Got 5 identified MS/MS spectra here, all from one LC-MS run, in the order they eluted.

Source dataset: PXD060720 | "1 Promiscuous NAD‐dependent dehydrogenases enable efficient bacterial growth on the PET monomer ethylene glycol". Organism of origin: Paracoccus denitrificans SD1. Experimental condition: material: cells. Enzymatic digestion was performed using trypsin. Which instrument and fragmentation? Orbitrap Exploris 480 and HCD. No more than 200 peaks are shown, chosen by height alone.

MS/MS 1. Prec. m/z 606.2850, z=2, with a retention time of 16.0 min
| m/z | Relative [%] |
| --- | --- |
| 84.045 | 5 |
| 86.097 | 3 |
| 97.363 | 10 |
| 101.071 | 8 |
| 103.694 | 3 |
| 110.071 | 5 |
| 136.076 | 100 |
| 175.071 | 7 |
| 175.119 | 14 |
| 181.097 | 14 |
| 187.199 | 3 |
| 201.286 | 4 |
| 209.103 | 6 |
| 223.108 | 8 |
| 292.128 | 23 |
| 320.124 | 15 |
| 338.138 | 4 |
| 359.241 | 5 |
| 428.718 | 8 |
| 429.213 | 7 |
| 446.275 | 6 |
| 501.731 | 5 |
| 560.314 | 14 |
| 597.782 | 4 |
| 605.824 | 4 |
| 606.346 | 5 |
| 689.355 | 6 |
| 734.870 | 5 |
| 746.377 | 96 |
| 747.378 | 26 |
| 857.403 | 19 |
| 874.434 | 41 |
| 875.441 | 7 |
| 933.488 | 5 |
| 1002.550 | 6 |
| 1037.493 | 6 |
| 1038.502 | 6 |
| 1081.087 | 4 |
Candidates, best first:
1) SSYQGENSALR [0.99]
Precursor mass error: -2.0 ppm
Bonds covered: 8 of 10
Protein match: Pyridoxine/pyridoxamine 5'-phosphate oxidase (pdxH, A1B0C6)
Order not shown by the fragments: A9-L10
Assignments: 84.045 = Imm-E-H2O | 86.097 = Imm-L/I | 101.071 = Imm-Q | 136.076 = Imm-Y | 175.071 = b2+ | 175.119 = y1+ | 292.128 = internal YQ | 320.124 = b3-H2O+ | 338.138 = b3+ | 359.241 = y3+ | 428.718 = y8-H2O++ | 429.213 = y8-NH3++ | 446.275 = y4+ | 560.314 = y5+ | 689.355 = y6+ | 746.377 = y7+ | 747.378 = y7+ 13C | 857.403 = y8-NH3+ | 874.434 = y8+ | 875.441 = y8+ 13C | 1037.493 = y9+ | 1038.502 = y9+ 13C

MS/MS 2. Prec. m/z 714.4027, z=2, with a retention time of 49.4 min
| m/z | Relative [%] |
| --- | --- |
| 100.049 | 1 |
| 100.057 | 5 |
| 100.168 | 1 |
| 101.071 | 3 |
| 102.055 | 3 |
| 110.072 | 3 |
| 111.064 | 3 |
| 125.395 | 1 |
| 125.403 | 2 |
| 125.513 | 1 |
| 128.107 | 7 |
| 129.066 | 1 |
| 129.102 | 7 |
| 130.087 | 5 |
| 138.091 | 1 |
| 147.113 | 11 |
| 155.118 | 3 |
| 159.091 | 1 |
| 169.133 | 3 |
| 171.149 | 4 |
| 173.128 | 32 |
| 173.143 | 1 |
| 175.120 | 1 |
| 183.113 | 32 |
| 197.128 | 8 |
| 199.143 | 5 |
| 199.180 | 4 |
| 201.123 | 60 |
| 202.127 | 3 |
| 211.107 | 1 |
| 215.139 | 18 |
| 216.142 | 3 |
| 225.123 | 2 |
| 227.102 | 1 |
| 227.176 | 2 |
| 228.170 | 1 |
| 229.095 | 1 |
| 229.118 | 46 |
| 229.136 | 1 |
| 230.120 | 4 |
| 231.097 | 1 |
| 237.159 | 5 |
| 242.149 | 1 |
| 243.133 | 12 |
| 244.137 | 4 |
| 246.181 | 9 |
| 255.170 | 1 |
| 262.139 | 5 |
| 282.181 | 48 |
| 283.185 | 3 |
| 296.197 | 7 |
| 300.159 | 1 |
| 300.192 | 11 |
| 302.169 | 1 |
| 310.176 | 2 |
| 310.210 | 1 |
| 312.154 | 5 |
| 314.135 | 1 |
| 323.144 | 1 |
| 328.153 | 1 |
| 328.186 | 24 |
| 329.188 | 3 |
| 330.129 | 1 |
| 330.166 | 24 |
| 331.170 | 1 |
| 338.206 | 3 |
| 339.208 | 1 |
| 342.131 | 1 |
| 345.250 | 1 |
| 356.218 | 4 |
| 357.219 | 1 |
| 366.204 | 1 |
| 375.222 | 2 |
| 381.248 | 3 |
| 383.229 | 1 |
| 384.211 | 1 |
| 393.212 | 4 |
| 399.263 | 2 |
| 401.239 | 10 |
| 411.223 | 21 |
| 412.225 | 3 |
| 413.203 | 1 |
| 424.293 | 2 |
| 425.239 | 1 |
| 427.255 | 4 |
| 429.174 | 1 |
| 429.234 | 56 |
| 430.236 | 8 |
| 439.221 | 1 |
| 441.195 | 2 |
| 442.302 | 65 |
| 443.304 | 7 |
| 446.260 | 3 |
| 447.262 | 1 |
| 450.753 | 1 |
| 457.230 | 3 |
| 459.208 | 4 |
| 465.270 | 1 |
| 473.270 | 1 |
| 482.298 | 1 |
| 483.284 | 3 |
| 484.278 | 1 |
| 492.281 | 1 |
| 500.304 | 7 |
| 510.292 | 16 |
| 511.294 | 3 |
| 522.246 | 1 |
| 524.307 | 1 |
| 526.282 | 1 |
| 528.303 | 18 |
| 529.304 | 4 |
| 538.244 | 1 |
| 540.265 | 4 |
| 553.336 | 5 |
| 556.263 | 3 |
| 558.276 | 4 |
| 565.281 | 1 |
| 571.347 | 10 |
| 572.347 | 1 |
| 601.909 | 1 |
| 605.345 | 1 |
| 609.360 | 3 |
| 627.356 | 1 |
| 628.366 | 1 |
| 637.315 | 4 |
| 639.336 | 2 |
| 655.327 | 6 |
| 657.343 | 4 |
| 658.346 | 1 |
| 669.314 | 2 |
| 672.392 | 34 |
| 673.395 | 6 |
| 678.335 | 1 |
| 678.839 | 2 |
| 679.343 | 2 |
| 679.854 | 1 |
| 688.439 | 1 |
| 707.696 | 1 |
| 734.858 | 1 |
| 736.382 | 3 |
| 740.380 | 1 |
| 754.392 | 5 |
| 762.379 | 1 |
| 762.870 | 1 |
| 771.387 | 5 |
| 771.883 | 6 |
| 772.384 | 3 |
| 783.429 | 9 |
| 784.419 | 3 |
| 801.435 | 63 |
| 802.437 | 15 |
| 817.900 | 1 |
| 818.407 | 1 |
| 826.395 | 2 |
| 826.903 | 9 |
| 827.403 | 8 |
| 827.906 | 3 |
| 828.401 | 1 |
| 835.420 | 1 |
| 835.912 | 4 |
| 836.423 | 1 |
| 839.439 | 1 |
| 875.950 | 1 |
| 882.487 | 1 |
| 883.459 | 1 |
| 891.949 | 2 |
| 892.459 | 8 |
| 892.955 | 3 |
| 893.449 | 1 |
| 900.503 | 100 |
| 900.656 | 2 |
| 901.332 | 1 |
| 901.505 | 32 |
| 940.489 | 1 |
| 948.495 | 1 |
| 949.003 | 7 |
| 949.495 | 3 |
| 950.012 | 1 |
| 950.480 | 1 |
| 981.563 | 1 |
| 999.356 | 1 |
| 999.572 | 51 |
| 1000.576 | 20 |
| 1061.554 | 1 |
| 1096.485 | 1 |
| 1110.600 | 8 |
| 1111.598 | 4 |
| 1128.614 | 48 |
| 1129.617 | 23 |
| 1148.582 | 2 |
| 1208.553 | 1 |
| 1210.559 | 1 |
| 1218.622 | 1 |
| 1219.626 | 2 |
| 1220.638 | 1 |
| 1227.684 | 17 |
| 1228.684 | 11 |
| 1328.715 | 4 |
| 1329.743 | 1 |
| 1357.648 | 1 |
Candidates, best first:
1) VTVEVVETEPVVK [0.99]
Precursor mass error: -0.7 ppm
Bonds covered: 11 of 12
Protein match: Elongation factor P (efp, A1B2K8)
Order not shown by the fragments: V1-T2
Assignments: 102.055 = Imm-E | 129.102 = y1-H2O+ | 130.087 = y1-NH3+ | 147.113 = y1+ | 169.133 = internal PV-CO | 171.149 = internal VV-CO | 173.128 = a2+ | 183.113 = b2-H2O+ | 197.128 = internal PV | 199.143 = internal VV | 201.123 = b2+ | 202.127 = b2+ 13C | 211.107 = internal VE-H2O | 227.102 = internal EP | 228.170 = y2-H2O+ | 229.118 = internal VE | 230.120 = internal VE 13C | 231.097 = internal ET | 246.181 = y2+ | 282.181 = b3-H2O+ | 283.185 = b3-H2O+ 13C | 296.197 = internal PVV | 300.192 = b3+ | 312.154 = internal TVE-H2O | 328.153 = internal TEP | 328.186 = y6-NH3++ | 330.166 = internal TVE | 331.170 = internal TVE 13C | 345.250 = y3+ | 401.239 = a4+ | 411.223 = b4-H2O+ | 412.225 = b4-H2O+ 13C | 424.293 = y4-H2O+ | 425.239 = internal EPVV | 427.255 = internal VEVV | 429.234 = b4+ | 430.236 = b4+ 13C | 442.302 = y4+ | 443.304 = y4+ 13C | 450.753 = y8++ | 457.230 = internal EVVE | 459.208 = internal VETE | 500.304 = a5+ | 510.292 = b5-H2O+ | 511.294 = b5-H2O+ 13C | 528.303 = b5+ | 529.304 = b5+ 13C | 553.336 = y5-H2O+ | 571.347 = y5+ | 572.347 = y5+ 13C | 605.345 = y11-H2O++ | 609.360 = b6-H2O+ | 672.392 = y6+ | 673.395 = y6+ 13C | 783.429 = y7-H2O+ | 801.435 = y7+ | 802.437 = y7+ 13C | 882.487 = y8-H2O+ | 900.503 = y8+ | 901.505 = y8+ 13C | 981.563 = y9-H2O+ | 999.572 = y9+ | 1000.576 = y9+ 13C | 1110.600 = y10-H2O+ | 1111.598 = y10-H2O+ 13C | 1128.614 = y10+ | 1129.617 = y10+ 13C | 1227.684 = y11+ | 1228.684 = y11+ 13C
Looks chimeric with: ELLLQGQHASEEDLKAIDK, 3+, precursor 713.04. Ions: 243.133 = b2+ | 262.139 = y2+ | 356.218 = b3+ | 375.222 = y3+ | 446.260 = y4+ | 1218.622 = y11+

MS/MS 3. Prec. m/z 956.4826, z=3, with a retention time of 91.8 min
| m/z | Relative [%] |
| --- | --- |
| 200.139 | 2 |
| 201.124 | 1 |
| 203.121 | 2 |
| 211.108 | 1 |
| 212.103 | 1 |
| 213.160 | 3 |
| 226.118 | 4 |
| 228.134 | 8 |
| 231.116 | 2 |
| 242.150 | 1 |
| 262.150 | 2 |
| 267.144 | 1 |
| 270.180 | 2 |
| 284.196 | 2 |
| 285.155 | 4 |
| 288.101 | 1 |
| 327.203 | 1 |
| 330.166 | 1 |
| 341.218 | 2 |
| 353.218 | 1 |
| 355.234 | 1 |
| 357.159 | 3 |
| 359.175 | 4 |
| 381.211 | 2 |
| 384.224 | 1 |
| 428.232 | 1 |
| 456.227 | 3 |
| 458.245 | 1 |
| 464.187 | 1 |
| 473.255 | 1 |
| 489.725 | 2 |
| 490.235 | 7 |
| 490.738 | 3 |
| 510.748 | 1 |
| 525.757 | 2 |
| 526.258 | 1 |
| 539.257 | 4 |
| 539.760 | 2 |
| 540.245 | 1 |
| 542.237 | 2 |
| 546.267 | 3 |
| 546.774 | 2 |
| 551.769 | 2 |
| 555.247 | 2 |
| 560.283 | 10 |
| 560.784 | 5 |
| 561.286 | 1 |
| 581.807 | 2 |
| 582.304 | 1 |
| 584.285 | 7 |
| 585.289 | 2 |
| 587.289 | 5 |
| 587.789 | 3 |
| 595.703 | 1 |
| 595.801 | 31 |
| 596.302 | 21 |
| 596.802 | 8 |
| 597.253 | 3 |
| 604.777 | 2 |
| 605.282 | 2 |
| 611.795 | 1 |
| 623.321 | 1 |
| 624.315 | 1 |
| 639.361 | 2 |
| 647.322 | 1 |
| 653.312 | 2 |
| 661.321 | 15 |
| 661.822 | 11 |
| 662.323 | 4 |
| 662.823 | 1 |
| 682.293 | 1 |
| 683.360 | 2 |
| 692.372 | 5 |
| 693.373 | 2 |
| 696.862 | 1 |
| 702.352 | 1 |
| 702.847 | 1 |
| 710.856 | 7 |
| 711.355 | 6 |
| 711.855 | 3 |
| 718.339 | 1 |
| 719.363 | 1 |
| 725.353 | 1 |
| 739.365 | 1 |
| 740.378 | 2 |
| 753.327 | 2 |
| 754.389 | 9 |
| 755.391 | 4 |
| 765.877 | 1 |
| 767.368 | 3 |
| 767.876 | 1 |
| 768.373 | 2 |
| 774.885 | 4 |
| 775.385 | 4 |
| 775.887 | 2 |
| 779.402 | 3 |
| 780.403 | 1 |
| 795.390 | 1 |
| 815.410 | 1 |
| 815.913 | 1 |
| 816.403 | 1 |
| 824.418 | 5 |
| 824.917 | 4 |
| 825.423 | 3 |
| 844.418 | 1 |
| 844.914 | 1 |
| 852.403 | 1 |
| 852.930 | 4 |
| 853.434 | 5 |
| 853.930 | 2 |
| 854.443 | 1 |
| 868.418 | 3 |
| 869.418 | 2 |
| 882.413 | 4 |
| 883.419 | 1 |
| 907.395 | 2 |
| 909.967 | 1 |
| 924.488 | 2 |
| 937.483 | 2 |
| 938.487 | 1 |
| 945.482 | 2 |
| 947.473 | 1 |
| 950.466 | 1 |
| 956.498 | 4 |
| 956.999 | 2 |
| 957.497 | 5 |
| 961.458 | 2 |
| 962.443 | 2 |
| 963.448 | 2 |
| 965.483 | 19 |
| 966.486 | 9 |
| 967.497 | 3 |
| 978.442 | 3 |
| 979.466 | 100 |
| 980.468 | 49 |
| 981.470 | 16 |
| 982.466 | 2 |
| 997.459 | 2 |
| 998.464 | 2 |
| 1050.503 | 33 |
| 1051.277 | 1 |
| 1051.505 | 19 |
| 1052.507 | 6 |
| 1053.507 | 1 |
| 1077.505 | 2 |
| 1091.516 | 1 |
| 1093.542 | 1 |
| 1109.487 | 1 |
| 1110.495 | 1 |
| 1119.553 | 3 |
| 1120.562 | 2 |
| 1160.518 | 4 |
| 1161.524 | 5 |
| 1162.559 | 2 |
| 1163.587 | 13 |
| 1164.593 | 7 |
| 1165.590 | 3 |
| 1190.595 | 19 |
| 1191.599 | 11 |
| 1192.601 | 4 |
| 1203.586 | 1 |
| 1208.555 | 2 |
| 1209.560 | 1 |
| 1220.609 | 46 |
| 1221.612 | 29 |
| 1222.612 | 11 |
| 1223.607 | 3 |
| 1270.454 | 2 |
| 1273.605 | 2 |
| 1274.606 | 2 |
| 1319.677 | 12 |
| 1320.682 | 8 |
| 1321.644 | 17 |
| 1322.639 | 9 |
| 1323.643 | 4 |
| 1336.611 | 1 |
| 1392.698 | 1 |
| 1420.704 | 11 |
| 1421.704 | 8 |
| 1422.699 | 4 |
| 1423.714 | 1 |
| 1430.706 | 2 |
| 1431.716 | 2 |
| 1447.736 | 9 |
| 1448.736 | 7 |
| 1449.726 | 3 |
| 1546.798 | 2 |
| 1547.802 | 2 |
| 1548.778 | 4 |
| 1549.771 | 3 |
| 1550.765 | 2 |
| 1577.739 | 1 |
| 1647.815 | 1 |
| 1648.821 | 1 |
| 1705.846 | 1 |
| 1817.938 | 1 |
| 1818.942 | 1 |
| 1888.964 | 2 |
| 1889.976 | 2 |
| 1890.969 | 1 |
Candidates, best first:
1) LVAAFHDPNPGAMVQVGLAPCSPFSVSR [0.90]
Protein match: Amidohydrolase (Pden_3916, A1B8Y8)
Assignments: 200.139 = internal VQ-CO | 203.121 = internal MV-CO | 212.103 = internal PN | 213.160 = b2+ | 226.118 = internal PGA | 228.134 = internal VQ | 231.116 = internal MV | 242.150 = internal VAA | 262.150 = y2+ | 270.180 = internal VGL | 284.196 = b3+ | 285.155 = internal QVG | 288.101 = internal PCS | 327.203 = internal VQV | 341.218 = internal VGLA | 355.234 = b4+ | 357.159 = internal PGAM | 359.175 = internal MVQ | 384.224 = internal VQVG | 456.227 = internal PGAMV | 458.245 = internal MVQV | 464.187 = internal HDPN | 490.235 = y9++ | 490.738 = y9++ 13C | 525.757 = y10++ | 526.258 = y10++ 13C | 551.769 = b11-NH3++ | 560.283 = b11++ | 560.784 = b11++ 13C | 561.286 = b11++ 13C2 | 584.285 = internal PGAMVQ | 585.289 = internal PGAMVQ 13C | 587.289 = b12-NH3++ | 587.789 = b12-NH3++ 13C | 595.801 = b12++ | 596.302 = b12++ 13C | 596.802 = b12++ 13C2 | 639.361 = b6+ | 661.321 = b13++ | 661.822 = b13++ 13C | 662.323 = b13++ 13C2 | 662.823 = b13++ 13C3 | 692.372 = y6+ | 693.373 = y6+ 13C | 710.856 = b14++ | 711.355 = b14++ 13C | 711.855 = b14++ 13C2 | 754.389 = b7+ | 755.391 = b7+ 13C | 765.877 = b15-H2O++ | 774.885 = b15++ | 775.385 = b15++ 13C | 775.887 = b15++ 13C2 | 779.402 = y7+ | 780.403 = y7+ 13C | 815.410 = b16-H2O++ | 815.913 = b16-H2O++ 13C | 824.418 = b16++ | 824.917 = b16++ 13C | 825.423 = b16++ 13C2 | 844.418 = b17-NH3++ | 844.914 = b17-NH3++ 13C | 852.930 = b17++ | 853.434 = b17++ 13C | 853.930 = b17++ 13C2 | 882.413 = y8+ | 883.419 = y8+ 13C | 937.483 = a9+ | 938.487 = a9+ 13C | 947.473 = b9-H2O+ | 961.458 = y9-H2O+ | 962.443 = y9-NH3+ | 963.448 = y9-NH3+ 13C | 965.483 = b9+ | 966.486 = b9+ 13C | 967.497 = b9+ 13C2 | 979.466 = y9+ | 980.468 = y9+ 13C | 981.470 = y9+ 13C2 | 982.466 = y9+ 13C3 | 1050.503 = y10+ | 1051.505 = y10+ 13C | 1052.507 = y10+ 13C2 | 1053.507 = y10+ 13C3 | 1119.553 = b11+ | 1120.562 = b11+ 13C | 1163.587 = y11+ | 1164.593 = y11+ 13C | 1165.590 = y11+ 13C2 | 1190.595 = b12+ | 1191.599 = b12+ 13C | 1192.601 = b12+ 13C2 | 1203.586 = y12-NH3+ | 1220.609 = y12+ | 1221.612 = y12+ 13C | 1222.612 = y12+ 13C2 | 1223.607 = y12+ 13C3 | 1319.677 = y13+ | 1320.682 = y13+ 13C | 1321.644 = b13+ | 1322.639 = b13+ 13C | 1323.643 = b13+ 13C2 | 1420.704 = b14+ | 1421.704 = b14+ 13C | 1422.699 = b14+ 13C2 | 1423.714 = b14+ 13C3 | 1430.706 = y14-NH3+ | 1431.716 = y14-NH3+ 13C | 1447.736 = y14+ | 1448.736 = y14+ 13C | 1546.798 = y15+ | 1547.802 = y15+ 13C | 1817.938 = b18+ | 1818.942 = b18+ 13C | 1888.964 = b19+ | 1889.976 = b19+ 13C | 1890.969 = b19+ 13C2

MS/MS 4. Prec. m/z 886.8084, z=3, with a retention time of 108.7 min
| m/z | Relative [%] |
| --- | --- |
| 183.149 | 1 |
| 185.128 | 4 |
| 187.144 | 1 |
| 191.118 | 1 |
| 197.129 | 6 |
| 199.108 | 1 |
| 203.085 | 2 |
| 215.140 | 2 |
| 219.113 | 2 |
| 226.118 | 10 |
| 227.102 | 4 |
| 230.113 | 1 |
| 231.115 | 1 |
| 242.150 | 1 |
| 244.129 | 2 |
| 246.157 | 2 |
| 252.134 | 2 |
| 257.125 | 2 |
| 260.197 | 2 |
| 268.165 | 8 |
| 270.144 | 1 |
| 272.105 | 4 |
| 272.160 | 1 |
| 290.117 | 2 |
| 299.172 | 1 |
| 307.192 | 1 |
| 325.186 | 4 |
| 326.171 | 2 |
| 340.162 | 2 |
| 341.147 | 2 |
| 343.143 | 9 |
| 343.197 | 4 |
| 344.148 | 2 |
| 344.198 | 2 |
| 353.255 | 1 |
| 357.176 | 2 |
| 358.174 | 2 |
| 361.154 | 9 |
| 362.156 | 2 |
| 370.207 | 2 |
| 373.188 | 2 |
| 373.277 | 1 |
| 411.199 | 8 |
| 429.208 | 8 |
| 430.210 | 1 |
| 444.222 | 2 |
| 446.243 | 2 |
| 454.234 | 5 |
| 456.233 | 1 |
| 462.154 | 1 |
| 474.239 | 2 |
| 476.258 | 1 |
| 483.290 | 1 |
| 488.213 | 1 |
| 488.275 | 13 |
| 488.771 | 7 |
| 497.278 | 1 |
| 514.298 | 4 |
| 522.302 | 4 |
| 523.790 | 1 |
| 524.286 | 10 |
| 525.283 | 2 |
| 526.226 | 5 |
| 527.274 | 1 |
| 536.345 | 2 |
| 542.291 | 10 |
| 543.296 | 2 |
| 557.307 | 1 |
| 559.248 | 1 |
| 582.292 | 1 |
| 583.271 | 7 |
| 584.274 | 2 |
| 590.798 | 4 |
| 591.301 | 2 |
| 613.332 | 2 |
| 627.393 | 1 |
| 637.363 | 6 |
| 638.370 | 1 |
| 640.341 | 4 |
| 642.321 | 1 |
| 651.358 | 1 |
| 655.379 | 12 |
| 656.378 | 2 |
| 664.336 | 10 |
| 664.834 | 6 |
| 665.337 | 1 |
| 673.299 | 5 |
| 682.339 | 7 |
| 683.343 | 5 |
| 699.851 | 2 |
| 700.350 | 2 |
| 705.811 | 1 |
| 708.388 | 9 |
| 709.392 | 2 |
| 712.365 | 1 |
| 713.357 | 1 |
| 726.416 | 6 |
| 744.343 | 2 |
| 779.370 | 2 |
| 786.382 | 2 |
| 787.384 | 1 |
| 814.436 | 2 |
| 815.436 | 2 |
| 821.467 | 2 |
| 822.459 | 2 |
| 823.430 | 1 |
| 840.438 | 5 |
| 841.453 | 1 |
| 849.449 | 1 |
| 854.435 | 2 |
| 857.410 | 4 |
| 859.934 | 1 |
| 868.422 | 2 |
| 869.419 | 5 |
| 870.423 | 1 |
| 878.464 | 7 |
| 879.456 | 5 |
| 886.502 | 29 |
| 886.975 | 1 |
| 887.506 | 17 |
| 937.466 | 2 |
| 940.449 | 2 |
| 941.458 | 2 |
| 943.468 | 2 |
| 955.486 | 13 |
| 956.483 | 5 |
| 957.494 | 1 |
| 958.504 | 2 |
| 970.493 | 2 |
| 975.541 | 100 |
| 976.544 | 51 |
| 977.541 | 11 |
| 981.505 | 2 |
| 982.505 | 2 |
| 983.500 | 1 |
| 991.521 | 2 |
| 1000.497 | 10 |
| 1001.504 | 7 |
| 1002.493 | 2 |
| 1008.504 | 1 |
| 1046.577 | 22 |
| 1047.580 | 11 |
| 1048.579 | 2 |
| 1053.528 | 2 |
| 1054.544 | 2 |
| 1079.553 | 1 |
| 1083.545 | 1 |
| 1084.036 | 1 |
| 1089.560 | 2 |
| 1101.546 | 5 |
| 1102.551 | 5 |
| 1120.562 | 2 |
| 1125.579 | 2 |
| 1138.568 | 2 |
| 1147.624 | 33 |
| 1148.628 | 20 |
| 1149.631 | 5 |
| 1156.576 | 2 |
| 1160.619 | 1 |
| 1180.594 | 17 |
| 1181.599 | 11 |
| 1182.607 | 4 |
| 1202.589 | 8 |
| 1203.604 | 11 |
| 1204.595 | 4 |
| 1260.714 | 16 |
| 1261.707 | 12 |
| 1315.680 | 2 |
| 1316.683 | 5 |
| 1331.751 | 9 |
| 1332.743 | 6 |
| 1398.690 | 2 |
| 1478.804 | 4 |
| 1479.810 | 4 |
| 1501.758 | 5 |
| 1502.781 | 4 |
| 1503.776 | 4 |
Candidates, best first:
1) TAAGGALLANDPQFALTAPGLWYLAR [0.99]
Precursor mass error: +2.6 ppm
Bonds covered: 17 of 25
Protein match: Penicillin amidase (Pden_4002, A1B974)
Order not shown by the fragments: T1-A3, N10-D11, P12-Q13, P19-G20, Y23-L24, A25-R26
Assignments: 185.128 = internal AL | 187.144 = internal LT-CO | 191.118 = internal FA-CO | 197.129 = internal LT-H2O | 215.140 = internal LT | 219.113 = internal FA | 226.118 = b3-H2O+ | 242.150 = internal GAL | 244.129 = b3+ | 246.157 = y2+ | 252.134 = internal TAP-H2O | 257.125 = internal AAGG | 268.165 = internal PGL | 270.144 = internal TAP | 299.172 = internal LAN | 340.162 = b5-H2O+ | 341.147 = internal DPQ | 358.174 = b5+ | 373.188 = internal PQF | 411.199 = b6-H2O+ | 429.208 = b6+ | 430.210 = b6+ 13C | 444.222 = internal PQFA | 488.213 = internal DPQF | 488.275 = y8++ | 514.298 = a7+ | 522.302 = y4+ | 523.790 = y9++ | 524.286 = b7-H2O+ | 542.291 = b7+ | 543.296 = b7+ 13C | 557.307 = internal PQFAL | 637.363 = b8-H2O+ | 638.370 = b8-H2O+ 13C | 655.379 = b8+ | 656.378 = b8+ 13C | 708.388 = y5+ | 709.392 = y5+ 13C | 726.416 = b9+ | 821.467 = y6+ | 822.459 = b10-H2O+ | 823.430 = b10-NH3+ | 937.466 = b11-H2O+ | 955.486 = b11+ | 956.483 = b11+ 13C | 957.494 = b11+ 13C2 | 958.504 = y8-NH3+ | 975.541 = y8+ | 976.544 = y8+ 13C | 977.541 = y8+ 13C2 | 1046.577 = y9+ | 1047.580 = y9+ 13C | 1048.579 = y9+ 13C2 | 1147.624 = y10+ | 1148.628 = y10+ 13C | 1149.631 = y10+ 13C2 | 1180.594 = b13+ | 1181.599 = b13+ 13C | 1182.607 = b13+ 13C2 | 1260.714 = y11+ | 1261.707 = y11+ 13C | 1331.751 = y12+ | 1332.743 = y12+ 13C | 1398.690 = b15+ | 1478.804 = y13+ | 1479.810 = y13+ 13C

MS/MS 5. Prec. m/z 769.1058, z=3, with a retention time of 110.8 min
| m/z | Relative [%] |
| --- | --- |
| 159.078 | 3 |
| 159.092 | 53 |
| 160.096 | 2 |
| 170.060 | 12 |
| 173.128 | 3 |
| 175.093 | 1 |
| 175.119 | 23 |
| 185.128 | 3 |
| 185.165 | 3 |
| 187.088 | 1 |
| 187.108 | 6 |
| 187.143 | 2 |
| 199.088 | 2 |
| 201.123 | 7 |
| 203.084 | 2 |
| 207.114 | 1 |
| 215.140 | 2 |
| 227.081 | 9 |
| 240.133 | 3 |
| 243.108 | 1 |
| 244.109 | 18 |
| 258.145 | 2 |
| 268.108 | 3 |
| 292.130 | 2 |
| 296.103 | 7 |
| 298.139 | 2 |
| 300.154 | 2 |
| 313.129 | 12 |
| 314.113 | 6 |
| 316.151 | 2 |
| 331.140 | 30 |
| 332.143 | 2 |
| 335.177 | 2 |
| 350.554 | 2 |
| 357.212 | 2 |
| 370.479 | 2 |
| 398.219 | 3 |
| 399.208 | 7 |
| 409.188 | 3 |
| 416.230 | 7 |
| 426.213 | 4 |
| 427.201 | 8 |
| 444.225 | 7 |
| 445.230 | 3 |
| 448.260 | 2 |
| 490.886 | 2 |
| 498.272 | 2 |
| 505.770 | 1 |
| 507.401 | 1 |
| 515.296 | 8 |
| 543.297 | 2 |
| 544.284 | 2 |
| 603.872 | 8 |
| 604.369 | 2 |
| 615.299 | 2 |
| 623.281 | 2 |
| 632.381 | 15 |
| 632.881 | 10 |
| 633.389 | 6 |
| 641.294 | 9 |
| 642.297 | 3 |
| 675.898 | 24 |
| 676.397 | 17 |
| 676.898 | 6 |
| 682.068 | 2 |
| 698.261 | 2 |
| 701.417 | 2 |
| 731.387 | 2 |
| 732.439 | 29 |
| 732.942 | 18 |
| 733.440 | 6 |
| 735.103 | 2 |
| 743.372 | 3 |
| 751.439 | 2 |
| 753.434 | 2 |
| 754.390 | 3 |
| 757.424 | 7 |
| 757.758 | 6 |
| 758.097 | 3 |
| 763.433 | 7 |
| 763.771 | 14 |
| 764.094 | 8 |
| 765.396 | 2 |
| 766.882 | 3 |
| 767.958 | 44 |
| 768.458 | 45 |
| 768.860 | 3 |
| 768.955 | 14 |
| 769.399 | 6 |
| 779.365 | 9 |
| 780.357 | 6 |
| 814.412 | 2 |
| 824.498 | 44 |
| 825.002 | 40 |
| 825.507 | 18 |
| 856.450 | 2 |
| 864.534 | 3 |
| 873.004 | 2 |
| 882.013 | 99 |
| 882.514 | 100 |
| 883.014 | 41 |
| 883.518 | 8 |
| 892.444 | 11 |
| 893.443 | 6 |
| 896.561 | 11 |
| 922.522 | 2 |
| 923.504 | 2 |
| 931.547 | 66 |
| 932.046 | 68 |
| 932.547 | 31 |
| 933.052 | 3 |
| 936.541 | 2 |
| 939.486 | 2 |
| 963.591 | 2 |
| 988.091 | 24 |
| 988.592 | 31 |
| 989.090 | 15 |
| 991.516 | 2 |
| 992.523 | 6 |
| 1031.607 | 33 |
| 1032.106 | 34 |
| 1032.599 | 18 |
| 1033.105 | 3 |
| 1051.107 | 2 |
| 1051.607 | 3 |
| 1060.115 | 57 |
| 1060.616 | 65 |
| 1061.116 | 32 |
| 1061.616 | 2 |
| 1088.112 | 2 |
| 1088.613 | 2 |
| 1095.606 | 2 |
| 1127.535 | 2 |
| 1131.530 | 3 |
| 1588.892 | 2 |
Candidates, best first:
1) WGSLVDLALSGPGRPLLVALDR [0.99]
Precursor mass error: +0.1 ppm
Bonds covered: 12 of 21
Protein match: RNA methyltransferase, TrmH family, group 3 (Pden_3826, A1B8P8)
Order not shown by the fragments: L7-A8, P12-R14, P15-D21
Assignments: 159.092 = Imm-W | 160.096 = Imm-W 13C | 173.128 = internal SL-CO | 175.119 = y1+ | 185.128 = internal LA | 201.123 = internal SL | 240.133 = internal GSL-H2O | 244.109 = b2+ | 258.145 = internal GSL | 300.154 = internal DLA | 313.129 = b3-H2O+ | 331.140 = b3+ | 332.143 = b3+ 13C | 357.212 = internal GSLV | 416.230 = a4+ | 426.213 = b4-H2O+ | 444.225 = b4+ | 445.230 = b4+ 13C | 515.296 = a5+ | 543.297 = b5+ | 603.872 = y11++ | 604.369 = y11++ 13C | 632.381 = y12++ | 632.881 = y12++ 13C | 675.898 = y13++ | 676.397 = y13++ 13C | 676.898 = y13++ 13C2 | 732.439 = y14++ | 732.942 = y14++ 13C | 733.440 = y14++ 13C2 | 763.433 = parent-NH3+++ | 763.771 = parent-NH3+++ 13C | 824.498 = y16++ | 825.002 = y16++ 13C | 825.507 = y16++ 13C2 | 873.004 = y17-H2O++ | 882.013 = y17++ | 882.514 = y17++ 13C | 883.014 = y17++ 13C2 | 883.518 = y17++ 13C3 | 896.561 = y8+ | 931.547 = y18++ | 932.046 = y18++ 13C | 932.547 = y18++ 13C2 | 933.052 = y18++ 13C3 | 988.091 = y19++ | 988.592 = y19++ 13C | 989.090 = y19++ 13C2 | 1031.607 = y20++ | 1032.106 = y20++ 13C | 1032.599 = y20++ 13C2 | 1033.105 = y20++ 13C3 | 1051.107 = y21-H2O++ | 1051.607 = y21-NH3++ | 1060.115 = y21++ | 1060.616 = y21++ 13C | 1061.116 = y21++ 13C2 | 1061.616 = y21++ 13C3